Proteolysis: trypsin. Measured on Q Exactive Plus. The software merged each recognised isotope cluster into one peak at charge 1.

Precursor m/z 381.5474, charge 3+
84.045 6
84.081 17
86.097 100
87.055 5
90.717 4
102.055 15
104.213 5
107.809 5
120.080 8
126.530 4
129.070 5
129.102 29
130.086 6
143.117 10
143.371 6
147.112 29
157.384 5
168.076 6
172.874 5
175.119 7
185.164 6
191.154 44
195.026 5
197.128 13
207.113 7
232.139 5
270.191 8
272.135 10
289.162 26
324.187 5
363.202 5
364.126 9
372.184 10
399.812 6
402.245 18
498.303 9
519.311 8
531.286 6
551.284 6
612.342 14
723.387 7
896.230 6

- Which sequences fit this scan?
  IRVENEINR
How sure: 99%

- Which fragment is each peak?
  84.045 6 imm. E-18
84.081 17 n/a
86.097 100 imm. L/I
87.055 5 imm. N
90.717 4 n/a
102.055 15 imm. E
104.213 5 n/a
107.809 5 n/a
120.080 8 n/a
126.530 4 n/a
129.070 5 n/a
129.102 29 n/a
130.086 6 n/a
143.117 10 n/a
143.371 6 n/a
147.112 29 n/a
157.384 5 n/a
168.076 6 n/a
172.874 5 n/a
175.119 7 y1
185.164 6 n/a
191.154 44 n/a
195.026 5 n/a
197.128 13 n/a
207.113 7 n/a
232.139 5 n/a
270.191 8 b2
272.135 10 y2-17
289.162 26 y2
324.187 5 n/a
363.202 5 n/a
364.126 9 n/a
372.184 10 n/a
399.812 6 n/a
402.245 18 y3
498.303 9 b4
519.311 8 n/a
531.286 6 y4
551.284 6 n/a
612.342 14 b5
723.387 7 b6-18
896.230 6 n/a

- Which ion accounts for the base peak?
  m/z 86.097 is assigned as imm. L/I, that is, the immonium ion of leucine or isoleucine.